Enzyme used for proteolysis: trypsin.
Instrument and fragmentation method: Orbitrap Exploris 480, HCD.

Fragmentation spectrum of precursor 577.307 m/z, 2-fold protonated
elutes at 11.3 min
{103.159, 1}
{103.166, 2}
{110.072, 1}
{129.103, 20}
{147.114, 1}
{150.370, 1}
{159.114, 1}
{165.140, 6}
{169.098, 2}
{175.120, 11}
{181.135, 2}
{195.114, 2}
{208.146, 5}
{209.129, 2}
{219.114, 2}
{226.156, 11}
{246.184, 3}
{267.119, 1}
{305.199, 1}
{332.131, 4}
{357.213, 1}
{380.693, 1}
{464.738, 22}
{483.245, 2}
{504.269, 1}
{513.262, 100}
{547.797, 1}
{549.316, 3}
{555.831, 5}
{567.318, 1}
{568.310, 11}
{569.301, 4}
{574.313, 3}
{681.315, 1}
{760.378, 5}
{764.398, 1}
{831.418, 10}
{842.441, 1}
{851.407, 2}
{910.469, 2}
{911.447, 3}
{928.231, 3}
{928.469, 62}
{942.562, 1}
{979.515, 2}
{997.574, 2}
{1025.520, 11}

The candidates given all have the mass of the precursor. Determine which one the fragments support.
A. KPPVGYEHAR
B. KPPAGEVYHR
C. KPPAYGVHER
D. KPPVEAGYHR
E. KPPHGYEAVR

Choice B, KPPAGEVYHR. Matches among the b and y ions: 8 for A, 12 for B, 10 for C, 9 for D and 8 for E.

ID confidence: very likely
Peak labels: 175.120 [y1], 574.313 [y4], 760.378 [y6], 380.693 [y6++], 831.418 [y7], 928.469 [y8], 464.738 [y8++], 1025.520 [y9], 513.262 [y9++], 226.156 [b2], 842.441 [b8], 979.515 [b9], 911.447 [y8-NH3], 208.146 [b2-H2O], 209.129 [b2-NH3], 305.199 [b3-H2O], 568.310 [prec-H2O++], 169.098 [int(PA)], 195.114 [int(PP)], 110.072 [imm. H]